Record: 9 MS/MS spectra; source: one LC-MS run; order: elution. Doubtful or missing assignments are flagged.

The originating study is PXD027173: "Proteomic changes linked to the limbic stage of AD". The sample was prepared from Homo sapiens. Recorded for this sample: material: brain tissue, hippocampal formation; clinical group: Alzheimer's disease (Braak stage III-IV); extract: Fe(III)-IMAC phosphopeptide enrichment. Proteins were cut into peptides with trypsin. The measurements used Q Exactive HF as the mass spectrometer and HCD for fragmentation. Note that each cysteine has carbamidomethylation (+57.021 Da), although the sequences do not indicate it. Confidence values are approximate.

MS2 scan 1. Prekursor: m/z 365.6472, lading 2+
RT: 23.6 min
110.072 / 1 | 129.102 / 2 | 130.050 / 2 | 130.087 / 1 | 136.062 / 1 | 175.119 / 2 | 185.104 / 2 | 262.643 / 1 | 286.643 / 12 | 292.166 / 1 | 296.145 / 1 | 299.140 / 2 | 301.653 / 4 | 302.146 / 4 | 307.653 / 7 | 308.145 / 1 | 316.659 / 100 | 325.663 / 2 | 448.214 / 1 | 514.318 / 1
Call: none found

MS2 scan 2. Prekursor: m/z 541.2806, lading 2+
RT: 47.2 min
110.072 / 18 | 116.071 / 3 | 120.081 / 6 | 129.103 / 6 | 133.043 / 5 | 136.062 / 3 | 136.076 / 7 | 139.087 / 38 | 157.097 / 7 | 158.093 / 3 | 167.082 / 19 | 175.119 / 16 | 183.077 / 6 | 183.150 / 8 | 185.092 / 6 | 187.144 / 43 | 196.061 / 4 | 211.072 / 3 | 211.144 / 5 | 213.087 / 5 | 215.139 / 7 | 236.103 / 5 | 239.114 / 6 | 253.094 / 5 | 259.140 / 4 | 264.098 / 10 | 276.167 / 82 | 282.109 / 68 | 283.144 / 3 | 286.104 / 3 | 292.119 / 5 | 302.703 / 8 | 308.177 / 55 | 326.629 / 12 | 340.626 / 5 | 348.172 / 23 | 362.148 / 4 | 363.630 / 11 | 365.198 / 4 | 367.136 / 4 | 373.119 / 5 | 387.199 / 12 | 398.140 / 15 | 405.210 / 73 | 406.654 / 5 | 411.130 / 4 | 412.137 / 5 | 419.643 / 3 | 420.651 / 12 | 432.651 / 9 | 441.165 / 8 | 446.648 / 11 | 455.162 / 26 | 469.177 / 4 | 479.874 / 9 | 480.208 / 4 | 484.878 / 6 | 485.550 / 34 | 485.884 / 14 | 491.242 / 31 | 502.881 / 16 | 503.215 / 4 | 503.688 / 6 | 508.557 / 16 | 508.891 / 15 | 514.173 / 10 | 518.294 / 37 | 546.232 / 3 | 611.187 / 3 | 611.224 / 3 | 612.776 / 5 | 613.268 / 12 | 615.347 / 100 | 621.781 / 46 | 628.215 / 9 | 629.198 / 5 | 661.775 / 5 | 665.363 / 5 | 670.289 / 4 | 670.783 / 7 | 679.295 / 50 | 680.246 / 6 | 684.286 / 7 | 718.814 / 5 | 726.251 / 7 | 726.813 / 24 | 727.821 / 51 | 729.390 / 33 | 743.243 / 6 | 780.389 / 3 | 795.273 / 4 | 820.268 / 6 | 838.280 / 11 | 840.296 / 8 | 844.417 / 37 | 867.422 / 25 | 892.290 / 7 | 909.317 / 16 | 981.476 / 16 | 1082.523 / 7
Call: none found

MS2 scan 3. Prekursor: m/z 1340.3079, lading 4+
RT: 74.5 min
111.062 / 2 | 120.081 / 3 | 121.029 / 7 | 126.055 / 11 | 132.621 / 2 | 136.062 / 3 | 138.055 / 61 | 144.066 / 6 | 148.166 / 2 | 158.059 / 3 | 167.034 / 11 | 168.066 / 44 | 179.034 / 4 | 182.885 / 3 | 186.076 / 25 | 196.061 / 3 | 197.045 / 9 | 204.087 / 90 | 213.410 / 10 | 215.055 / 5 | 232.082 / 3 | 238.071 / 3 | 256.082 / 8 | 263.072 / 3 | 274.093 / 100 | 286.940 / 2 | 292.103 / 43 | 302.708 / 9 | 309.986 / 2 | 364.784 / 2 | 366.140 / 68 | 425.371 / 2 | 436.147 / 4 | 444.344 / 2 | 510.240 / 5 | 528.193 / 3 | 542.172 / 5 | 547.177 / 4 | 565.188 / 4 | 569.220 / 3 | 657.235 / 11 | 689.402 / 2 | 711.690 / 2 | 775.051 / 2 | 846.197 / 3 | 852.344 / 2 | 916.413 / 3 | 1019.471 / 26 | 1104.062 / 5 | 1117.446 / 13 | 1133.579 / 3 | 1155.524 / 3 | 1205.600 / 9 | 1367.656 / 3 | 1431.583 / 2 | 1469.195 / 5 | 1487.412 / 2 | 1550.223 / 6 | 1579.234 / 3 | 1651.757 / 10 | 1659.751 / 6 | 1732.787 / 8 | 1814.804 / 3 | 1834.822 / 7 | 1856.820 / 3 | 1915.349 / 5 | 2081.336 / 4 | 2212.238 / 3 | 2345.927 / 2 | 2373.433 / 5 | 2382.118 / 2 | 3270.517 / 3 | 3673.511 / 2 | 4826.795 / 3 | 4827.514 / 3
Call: unknown

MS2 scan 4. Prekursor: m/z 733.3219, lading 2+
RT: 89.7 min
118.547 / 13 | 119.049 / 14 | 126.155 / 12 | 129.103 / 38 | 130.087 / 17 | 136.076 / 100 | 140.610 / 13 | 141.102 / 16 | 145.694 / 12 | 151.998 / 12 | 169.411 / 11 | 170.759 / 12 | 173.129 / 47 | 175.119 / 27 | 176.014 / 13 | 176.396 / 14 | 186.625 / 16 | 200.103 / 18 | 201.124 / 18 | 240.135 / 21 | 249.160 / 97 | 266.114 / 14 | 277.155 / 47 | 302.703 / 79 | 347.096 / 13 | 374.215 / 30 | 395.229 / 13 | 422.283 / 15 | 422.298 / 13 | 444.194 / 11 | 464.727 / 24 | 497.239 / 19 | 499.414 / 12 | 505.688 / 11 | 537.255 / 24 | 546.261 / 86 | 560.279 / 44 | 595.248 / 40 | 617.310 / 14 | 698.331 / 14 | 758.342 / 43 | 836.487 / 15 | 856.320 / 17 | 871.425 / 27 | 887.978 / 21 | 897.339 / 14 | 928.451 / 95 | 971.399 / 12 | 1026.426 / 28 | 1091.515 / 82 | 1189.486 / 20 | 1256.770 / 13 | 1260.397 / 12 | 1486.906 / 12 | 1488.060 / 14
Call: unknown

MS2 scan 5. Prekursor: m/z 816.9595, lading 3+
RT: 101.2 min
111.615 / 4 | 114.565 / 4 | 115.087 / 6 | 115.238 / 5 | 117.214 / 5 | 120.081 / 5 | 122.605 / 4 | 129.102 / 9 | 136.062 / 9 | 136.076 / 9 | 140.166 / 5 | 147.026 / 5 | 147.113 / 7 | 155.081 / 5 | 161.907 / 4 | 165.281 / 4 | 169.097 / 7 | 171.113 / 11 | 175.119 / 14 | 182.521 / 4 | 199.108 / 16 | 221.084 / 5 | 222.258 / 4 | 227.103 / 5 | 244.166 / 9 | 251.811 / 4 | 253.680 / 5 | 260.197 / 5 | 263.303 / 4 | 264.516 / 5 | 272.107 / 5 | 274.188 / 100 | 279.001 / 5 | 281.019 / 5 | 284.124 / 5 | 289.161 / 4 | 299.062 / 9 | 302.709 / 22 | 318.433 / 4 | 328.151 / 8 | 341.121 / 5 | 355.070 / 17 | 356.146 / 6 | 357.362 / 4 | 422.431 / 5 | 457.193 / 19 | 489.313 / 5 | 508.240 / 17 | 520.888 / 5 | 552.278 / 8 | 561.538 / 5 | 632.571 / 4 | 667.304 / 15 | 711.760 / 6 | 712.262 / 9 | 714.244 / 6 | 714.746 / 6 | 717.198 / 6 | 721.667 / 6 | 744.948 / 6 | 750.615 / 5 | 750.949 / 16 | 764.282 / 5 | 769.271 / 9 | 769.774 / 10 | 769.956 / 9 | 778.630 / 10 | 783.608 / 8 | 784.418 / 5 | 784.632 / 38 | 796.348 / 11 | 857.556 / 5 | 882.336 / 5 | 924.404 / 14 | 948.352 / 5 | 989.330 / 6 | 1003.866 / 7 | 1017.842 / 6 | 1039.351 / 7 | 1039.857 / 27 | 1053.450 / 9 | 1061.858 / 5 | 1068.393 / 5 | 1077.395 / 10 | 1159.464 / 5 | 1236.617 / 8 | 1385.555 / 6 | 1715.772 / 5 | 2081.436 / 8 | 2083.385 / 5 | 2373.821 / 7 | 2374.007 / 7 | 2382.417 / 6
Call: unknown

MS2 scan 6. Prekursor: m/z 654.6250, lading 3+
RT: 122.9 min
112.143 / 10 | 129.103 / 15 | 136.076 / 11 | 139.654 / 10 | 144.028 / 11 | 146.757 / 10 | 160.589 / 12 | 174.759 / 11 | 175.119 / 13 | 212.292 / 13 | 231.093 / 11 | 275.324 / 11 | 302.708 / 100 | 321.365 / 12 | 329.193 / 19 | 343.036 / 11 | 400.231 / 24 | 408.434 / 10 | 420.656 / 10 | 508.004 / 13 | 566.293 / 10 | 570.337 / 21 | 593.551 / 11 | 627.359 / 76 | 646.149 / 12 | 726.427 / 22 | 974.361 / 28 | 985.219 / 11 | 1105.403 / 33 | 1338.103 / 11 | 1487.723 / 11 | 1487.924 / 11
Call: unassigned

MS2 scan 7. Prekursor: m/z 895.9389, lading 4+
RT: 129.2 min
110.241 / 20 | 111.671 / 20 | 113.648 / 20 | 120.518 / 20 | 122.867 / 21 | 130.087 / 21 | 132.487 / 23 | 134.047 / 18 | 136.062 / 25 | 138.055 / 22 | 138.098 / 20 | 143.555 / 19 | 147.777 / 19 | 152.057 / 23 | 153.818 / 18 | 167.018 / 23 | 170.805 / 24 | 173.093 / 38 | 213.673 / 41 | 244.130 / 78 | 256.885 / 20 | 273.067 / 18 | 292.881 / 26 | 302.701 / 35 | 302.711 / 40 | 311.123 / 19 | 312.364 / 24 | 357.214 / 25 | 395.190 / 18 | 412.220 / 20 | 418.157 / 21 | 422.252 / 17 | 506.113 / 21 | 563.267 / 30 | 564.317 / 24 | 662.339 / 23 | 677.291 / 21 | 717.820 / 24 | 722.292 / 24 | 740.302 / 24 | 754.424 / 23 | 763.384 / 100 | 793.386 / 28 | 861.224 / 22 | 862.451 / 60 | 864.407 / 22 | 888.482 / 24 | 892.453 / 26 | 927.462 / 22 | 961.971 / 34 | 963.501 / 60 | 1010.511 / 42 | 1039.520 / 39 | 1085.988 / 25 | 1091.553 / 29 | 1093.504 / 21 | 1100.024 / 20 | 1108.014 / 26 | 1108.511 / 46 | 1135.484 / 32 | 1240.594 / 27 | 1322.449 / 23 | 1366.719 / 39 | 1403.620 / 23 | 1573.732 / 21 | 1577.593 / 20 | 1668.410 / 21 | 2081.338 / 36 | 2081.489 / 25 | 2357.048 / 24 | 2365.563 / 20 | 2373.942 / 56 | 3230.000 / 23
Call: unassigned

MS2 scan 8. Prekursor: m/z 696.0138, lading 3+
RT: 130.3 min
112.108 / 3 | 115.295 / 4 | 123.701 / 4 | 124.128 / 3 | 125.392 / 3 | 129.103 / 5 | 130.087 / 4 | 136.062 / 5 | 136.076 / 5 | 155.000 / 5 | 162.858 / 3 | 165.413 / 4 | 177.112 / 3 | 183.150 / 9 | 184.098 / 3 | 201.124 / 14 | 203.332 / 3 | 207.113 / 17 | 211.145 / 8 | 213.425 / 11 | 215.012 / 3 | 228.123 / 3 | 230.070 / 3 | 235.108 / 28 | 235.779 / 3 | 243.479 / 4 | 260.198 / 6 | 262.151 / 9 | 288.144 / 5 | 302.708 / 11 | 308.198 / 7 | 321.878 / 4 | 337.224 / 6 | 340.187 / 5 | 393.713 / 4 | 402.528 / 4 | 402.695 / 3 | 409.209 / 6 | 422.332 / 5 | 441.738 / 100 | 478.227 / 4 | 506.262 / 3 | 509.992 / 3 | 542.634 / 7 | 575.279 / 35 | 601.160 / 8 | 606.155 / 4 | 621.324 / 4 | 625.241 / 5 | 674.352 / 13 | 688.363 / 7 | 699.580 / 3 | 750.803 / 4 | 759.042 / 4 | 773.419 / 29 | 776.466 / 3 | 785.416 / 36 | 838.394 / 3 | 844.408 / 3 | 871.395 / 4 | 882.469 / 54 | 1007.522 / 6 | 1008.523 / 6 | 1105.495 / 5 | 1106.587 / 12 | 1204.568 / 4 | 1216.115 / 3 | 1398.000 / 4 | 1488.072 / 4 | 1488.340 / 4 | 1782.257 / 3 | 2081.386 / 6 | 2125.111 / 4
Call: none found

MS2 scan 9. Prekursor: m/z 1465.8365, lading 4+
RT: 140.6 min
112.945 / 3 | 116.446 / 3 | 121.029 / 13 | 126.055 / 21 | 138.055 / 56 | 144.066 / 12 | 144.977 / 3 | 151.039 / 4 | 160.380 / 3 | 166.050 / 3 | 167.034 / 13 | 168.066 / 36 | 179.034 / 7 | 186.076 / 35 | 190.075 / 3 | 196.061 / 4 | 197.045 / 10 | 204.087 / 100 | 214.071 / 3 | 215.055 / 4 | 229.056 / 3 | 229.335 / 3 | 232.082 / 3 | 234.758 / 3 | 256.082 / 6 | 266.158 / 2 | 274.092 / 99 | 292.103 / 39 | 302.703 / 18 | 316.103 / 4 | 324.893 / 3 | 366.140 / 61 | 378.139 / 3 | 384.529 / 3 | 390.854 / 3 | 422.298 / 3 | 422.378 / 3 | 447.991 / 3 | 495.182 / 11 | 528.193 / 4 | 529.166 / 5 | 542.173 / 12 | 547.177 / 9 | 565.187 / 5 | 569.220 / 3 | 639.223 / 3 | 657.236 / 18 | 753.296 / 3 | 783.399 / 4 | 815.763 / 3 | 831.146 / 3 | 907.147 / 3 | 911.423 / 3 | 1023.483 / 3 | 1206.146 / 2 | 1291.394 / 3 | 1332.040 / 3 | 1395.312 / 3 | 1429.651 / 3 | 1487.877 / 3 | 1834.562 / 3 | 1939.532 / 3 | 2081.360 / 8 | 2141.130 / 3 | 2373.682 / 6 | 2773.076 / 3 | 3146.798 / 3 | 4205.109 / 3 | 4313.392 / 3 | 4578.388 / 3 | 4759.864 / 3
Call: no peptide assigned